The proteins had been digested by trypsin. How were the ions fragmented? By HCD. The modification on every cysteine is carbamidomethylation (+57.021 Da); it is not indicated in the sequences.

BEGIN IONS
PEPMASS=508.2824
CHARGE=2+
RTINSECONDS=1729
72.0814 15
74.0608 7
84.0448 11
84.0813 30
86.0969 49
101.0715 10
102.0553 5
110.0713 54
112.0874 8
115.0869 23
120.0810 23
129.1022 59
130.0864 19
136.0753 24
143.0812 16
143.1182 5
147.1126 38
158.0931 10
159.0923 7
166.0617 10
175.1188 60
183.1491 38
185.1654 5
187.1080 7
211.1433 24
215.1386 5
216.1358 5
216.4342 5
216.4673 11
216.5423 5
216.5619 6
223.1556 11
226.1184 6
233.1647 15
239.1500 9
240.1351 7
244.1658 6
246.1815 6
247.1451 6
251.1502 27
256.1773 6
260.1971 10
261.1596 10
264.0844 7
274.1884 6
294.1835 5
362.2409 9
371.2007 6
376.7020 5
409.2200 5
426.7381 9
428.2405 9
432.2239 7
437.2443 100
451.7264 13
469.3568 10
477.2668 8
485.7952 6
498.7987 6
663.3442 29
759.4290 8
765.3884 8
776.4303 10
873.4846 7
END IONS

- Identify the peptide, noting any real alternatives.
  AAPLWDSKK
Estimated confidence: firm, 99%

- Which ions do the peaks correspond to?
  84.0813 = imm(K-NH3), 86.0969 = imm(L/I), 115.0869 = a2, 129.1022 = y1-H2O, 130.0864 = y1-NH3, 143.0812 = b2, 147.1126 = y1, 159.0923 = imm(W), 240.1351 = b3, 362.2409 = y3, 428.2405 = y7-H2O++, 437.2443 = y7++, 477.2668 = y4, 663.3442 = y5, 776.4303 = y6, 873.4846 = y7

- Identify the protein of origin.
  5'-AMP-activated protein kinase subunit gamma-1 (Prkag1, O54950), residues 70 to 78 (shared; other genes: 2).

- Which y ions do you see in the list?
  y1, y3, y4, y5, y6 and y7.